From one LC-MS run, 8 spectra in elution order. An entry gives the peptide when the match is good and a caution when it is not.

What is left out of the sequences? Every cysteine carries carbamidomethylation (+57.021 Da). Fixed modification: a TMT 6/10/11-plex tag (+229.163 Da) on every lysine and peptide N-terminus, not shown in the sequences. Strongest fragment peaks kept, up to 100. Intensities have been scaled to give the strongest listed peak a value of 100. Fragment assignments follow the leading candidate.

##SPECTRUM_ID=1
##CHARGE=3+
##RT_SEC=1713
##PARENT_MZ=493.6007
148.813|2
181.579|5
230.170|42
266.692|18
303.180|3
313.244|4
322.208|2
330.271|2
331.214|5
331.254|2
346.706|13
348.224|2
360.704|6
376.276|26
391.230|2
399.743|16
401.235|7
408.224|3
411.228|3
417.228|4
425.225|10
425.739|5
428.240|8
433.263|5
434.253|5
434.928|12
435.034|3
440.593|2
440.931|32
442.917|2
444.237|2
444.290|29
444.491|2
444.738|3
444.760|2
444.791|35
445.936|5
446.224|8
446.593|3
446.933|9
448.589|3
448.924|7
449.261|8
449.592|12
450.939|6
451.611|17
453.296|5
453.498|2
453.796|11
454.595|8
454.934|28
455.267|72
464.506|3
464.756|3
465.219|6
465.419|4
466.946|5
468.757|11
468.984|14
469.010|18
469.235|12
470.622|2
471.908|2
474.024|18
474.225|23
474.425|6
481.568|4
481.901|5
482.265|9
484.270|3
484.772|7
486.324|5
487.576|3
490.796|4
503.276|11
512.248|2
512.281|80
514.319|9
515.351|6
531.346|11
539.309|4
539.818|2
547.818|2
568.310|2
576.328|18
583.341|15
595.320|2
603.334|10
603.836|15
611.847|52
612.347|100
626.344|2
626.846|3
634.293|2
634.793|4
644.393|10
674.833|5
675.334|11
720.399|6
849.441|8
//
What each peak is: y1 +K (376.276), y2(2+) +R (266.692), y3(2+) +E (331.214), y4(2+) +H (399.743), b2 +GN (401.235), b3 +L (514.319), y2-NH3 (515.351), y3-NH3 (644.393), y3-H2O(2+) (322.208), y4-NH3(2+) (391.230), y5-H3PO4(2+) (434.253), y6-H3PO4(2+) (490.796), y7-H3PO4(2+) (547.818), b4-H3PO4 (583.341), b5-H3PO4 (720.399), b5-H3PO4(2+) (360.704), b6-H3PO4 (849.441), b6-H3PO4(2+) (425.225), b7-H3PO4(2+) (503.276), a3 (486.324), cleaved tag (230.170)
Likeliest peptide: GNLS(+79.97)HERK, 99%

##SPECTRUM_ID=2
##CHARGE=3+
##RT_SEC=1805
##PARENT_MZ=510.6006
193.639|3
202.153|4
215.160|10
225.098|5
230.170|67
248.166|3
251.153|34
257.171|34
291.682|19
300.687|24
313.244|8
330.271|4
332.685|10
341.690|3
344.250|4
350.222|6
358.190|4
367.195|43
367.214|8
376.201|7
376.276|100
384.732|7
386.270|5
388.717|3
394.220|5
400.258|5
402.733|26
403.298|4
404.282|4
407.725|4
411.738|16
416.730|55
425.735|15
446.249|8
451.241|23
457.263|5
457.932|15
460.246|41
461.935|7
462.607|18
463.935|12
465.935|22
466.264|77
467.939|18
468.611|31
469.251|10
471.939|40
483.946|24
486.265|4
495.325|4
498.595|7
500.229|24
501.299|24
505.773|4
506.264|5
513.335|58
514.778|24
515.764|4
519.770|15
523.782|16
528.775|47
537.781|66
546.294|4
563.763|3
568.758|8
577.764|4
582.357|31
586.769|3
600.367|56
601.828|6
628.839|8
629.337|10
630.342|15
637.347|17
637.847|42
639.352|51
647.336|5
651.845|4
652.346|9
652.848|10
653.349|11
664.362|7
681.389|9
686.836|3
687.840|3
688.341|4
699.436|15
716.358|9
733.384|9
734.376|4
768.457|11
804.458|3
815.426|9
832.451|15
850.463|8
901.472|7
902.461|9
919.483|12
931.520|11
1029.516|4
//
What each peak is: y1 +K (376.276), y2 +H (513.335), y2(2+) (257.171), y3 +S (600.367), y3(2+) (300.687), y4 +V (699.436), y4(2+) (350.222), b1 +R (386.270), b1(2+) (193.639), b2 +D (501.299), b2(2+) (251.153), b3 +Y (664.362), b3(2+) (332.685), b7(2+) (577.764), y2-H2O (495.325), y3-H2O (582.357), y3-H2O(2+) (291.682), y5-H3PO4 (768.457), y5-H3PO4(2+) (384.732), y6-H3PO4 (931.520), y6-H3PO4(2+) (466.264), y7-H3PO4(2+) (523.782), y7-H2O(2+) (563.763), b3-NH3 (647.336), b4-H3PO4 (733.384), b4-H3PO4(2+) (367.195), b5-H3PO4 (832.451), b5-H3PO4(2+) (416.730), b6-H3PO4 (919.483), b6-H3PO4(2+) (460.246), b6-H2O(2+) (500.229), b7-H3PO4(2+) (528.775), b7-H2O(2+) (568.758), internal SH (225.098), cleaved tag (230.170)
Likeliest peptide: RDYS(+79.97)VSHK, 99%

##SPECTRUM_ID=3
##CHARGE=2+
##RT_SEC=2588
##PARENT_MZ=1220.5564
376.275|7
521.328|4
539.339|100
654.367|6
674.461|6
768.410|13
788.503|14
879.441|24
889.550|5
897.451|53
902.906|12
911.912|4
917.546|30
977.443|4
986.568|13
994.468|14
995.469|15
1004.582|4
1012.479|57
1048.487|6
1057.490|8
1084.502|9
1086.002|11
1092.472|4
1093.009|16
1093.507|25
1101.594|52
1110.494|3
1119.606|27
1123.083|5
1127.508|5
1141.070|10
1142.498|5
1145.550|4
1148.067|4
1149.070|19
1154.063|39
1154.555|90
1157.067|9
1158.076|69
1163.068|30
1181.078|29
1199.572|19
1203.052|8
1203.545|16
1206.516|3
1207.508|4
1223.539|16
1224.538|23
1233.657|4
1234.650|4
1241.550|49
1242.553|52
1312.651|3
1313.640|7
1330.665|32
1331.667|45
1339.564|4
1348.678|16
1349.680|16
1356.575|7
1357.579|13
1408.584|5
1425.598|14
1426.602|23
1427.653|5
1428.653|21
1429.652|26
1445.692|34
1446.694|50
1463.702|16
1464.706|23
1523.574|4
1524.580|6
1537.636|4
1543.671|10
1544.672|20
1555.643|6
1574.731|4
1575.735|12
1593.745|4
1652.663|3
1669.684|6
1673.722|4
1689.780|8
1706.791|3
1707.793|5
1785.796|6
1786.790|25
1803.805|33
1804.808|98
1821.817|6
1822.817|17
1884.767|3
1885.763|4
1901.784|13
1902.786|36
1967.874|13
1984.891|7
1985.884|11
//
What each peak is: y1 +K (376.275), y2 +Y (539.339), y3 +D (654.367), y4 +N (768.410), y5 +E (897.451), y6 +D (1012.479), y7 +D (1127.508), y8 +N (1241.550), y9 +D (1356.575), y10 +S(+79.97) (1523.574), b2 +SK (674.461), b3 +N (788.503), b4 +E (917.546), b6 +S(+79.97)D (1199.572), b8 +ND (1428.653), b9 +D (1543.671), b12 +END (1901.784), y2-H2O (521.328), y5-H2O (879.441), y6-H2O (994.468), y8-H2O (1223.539), y10-H3PO4 (1425.598), b5-H3PO4 (986.568), b6-H3PO4 (1101.594), b8-H3PO4 (1330.665), b9-H3PO4 (1445.692), b10-H3PO4 (1574.731), b12-H3PO4 (1803.805), b12-NH3 (1884.767), a4 (889.550), y6-H2O isotope (995.469), y8-H2O isotope (1224.538), y8 isotope (1242.553), b8-H3PO4 isotope (1331.667), y10-H3PO4 isotope (1426.602), b8 isotope (1429.652), b9-H3PO4 isotope (1446.694), y10 isotope (1524.580), b12-NH3 isotope (1885.763)
Likeliest peptide: SKNES(+79.97)DNDDENDYK, 99%

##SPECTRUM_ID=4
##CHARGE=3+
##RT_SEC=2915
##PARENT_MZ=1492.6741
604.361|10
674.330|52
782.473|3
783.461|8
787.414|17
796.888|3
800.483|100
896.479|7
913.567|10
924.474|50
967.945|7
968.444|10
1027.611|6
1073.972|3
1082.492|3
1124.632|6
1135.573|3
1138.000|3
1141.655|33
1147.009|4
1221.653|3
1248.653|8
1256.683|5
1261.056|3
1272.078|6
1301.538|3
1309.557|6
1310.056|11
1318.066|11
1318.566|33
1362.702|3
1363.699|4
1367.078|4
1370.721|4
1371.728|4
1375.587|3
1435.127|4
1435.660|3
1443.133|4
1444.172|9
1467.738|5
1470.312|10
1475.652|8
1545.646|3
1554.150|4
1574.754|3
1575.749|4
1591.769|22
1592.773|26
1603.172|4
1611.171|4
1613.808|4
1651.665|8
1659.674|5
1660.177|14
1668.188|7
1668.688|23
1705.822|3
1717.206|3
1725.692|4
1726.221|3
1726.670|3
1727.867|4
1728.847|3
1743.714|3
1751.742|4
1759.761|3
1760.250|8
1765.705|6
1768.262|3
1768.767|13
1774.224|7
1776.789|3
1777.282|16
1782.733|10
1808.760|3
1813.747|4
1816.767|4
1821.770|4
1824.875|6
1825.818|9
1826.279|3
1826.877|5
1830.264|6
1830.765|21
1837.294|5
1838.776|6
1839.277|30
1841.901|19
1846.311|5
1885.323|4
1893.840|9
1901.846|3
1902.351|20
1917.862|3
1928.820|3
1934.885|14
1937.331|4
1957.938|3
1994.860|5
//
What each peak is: y3 +NNK (604.361), y5 +PV (800.483), y6 +I (913.567), y7 +N (1027.611), y8 +N (1141.655), y9 +D (1256.683), y10 +N (1370.721), y12 +EN (1613.808), y13 +N (1727.867), y14 +N (1841.901), y23(2+) (1443.133), y29(2+) (1776.789), y31(2+) +IH (1901.846), b4 (674.330), b5 +I (787.414), b6 +H (924.474), b8 +PN (1135.573), b9 +I (1248.653), b10 +N (1362.702), b12 +ND (1591.769), b13 +N (1705.822), b15 +ND (1934.885), b15(2+) (967.945), b21(2+) (1318.066), b27(2+) (1668.188), b30(2+) +NNI (1838.776), y5-NH3 (783.461), y8-NH3 (1124.632), y11-NH3 (1467.738), y14-NH3 (1824.875), y29-NH3(2+) (1768.262), b12-NH3 (1574.754), b15-NH3 (1917.862), b18-NH3(2+) (1138.000), b21-NH3(2+) (1309.557), b27-NH3(2+) (1659.674), b30-NH3(2+) (1830.264), a6 (896.479), b15(2+) isotope (968.444), b21-NH3(2+) isotope (1310.056), b21(2+) isotope (1318.566), b10 isotope (1363.699), y10 isotope (1371.728), b12-NH3 isotope (1575.749), b12 isotope (1592.773), b27-NH3(2+) isotope (1660.177), b27(2+) isotope (1668.688), b30-NH3(2+) isotope (1830.765)
Likeliest peptide: QNSDIHPNINNDNNDNNENNDNNENNDNNIPVNNK, 99%

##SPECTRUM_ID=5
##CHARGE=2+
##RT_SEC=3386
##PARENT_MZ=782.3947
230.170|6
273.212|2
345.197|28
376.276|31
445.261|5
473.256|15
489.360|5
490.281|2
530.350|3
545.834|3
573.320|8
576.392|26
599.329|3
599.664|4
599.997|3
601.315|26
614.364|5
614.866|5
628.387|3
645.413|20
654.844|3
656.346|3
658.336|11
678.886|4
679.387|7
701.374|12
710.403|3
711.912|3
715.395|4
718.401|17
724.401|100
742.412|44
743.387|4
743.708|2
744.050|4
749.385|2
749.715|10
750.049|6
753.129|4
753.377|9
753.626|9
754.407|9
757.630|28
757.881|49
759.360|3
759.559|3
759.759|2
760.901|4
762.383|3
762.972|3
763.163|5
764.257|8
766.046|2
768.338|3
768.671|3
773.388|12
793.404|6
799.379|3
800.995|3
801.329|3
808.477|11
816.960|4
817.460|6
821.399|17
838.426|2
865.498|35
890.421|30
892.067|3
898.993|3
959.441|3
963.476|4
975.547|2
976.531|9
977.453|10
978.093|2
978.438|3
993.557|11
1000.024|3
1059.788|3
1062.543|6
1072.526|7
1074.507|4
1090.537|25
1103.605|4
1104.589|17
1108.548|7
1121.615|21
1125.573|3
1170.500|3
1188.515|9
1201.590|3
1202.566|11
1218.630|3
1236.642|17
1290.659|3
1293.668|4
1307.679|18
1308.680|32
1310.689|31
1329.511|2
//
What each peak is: y1 +K (376.276), y2 +I (489.360), y3 +S (576.392), y4 +S(+79.97) (743.387), y6 +GY (963.476), b1 +D (345.197), b2 +Q (473.256), b3 +Q (601.315), b4 +G (658.336), b5 +Y (821.399), b8 +S(+79.97)SI (1188.515), y4-H3PO4 (645.413), y5-H3PO4 (808.477), y6-H3PO4 (865.498), y7-H3PO4 (993.557), y7-NH3 (1074.507), y8-H3PO4 (1121.615), y8-H2O (1201.590), y8-NH3 (1202.566), b6-H3PO4 (890.421), b7-H3PO4 (977.453), b8-H3PO4 (1090.537), b8-H2O (1170.500), a2 (445.261), a3 (573.320), a5 (793.404), p-H2O(2+) (773.388), cleaved tag (230.170)
Likeliest peptide: DQQGYS(+79.97)SIK, 98%

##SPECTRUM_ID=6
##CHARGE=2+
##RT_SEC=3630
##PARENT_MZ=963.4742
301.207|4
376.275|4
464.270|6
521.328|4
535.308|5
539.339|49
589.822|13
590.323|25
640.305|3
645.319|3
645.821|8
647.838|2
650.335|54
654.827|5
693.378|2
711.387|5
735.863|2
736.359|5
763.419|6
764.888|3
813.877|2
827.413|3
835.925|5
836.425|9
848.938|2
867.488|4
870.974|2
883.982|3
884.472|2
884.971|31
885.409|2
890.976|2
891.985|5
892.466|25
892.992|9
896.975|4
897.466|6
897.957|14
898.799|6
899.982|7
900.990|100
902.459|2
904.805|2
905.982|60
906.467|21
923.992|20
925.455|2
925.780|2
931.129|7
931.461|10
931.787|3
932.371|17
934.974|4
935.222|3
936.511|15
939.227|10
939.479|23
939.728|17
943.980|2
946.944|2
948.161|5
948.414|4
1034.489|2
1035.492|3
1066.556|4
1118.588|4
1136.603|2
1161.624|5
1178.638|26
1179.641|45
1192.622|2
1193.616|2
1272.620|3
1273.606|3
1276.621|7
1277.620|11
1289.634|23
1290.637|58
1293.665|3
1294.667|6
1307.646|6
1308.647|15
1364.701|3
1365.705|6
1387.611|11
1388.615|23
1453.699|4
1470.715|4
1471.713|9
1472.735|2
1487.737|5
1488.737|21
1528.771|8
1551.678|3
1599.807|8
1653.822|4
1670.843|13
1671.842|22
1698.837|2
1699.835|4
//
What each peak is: y1 +K (376.275), y2 +Y (539.339), y4 +GD (711.387), y5 +R (867.488), y6 +S(+79.97) (1034.489), y8 +IE (1276.621), b1 +A (301.207), b2 +Y (464.270), b3 +A (535.308), b4 +D (650.335), b5 +I (763.419), b6 +E (892.466), b10 (1387.611), y2-H2O (521.328), y4-H2O (693.378), y6-H3PO4 (936.511), y8-H3PO4 (1178.638), y8-H3PO4(2+) (589.822), y9-H3PO4 (1293.665), y10-H3PO4 (1364.701), b10-H3PO4 (1289.634), b10-H3PO4(2+) (645.319)
Likeliest peptide: AYADIES(+79.97)RGDYK, 99%

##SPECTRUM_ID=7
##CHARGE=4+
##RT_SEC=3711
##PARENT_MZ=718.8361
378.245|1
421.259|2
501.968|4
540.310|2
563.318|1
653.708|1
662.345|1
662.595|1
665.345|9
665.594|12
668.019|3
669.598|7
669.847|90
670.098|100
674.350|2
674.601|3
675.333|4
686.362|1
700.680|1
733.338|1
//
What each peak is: y5(3+) (378.245), y6(3+) +E (421.259), y8(3+) +IE (501.968), y9(3+) +D (540.310), y13(3+) (733.338), b4 (675.333)
Likeliest peptide: AVCDMNS(+79.97)S(+79.97)DIEERNEKK, 90%

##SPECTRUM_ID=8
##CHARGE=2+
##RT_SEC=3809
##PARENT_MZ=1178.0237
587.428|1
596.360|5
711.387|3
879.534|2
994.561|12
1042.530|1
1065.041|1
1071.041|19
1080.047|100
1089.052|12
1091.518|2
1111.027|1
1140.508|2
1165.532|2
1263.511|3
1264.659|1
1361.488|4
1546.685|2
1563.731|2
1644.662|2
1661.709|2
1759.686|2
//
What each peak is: y3 +YKG (596.360), y4 +D (711.387), y9 (1361.488), b1 +K (587.428), b3 +YE (879.534), b4 +D (994.561), b9 (1644.662), b10 +D (1759.686), b12(2+) +YK (1140.508), y9-H3PO4 (1263.511), b7-H3PO4 (1264.659), b9-H3PO4 (1546.685), b10-H3PO4 (1661.709), b12-H3PO4(2+) (1091.518)
Likeliest peptide: KYEDS(+79.97)NSS(+79.97)DDYKG, 45%; else KYEDSNS(+79.97)S(+79.97)DDYKG, 45%; else KYEDS(+79.97)NS(+79.97)SDDYKG, 5%

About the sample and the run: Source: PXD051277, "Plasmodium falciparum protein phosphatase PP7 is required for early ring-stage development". The sample derives from Plasmodium falciparum 3D7. Sample conditions: strain: 3D7 DiCre PP7-HA:loxP; material: schizonts (saponin-lysed parasite pellet); medium: RPMI 1640 with Albumax II in human erythrocytes; extract: SMOAC phosphopeptide enrichment, basic reversed-phase fractionation; tmt channels: vehicle (DMSO) vs rapamycin-induced PP7 disruption, 5 each; fraction: fraction 4. Proteins were subjected to digestion with trypsin. Note that the data were acquired on Orbitrap Eclipse with CID fragmentation.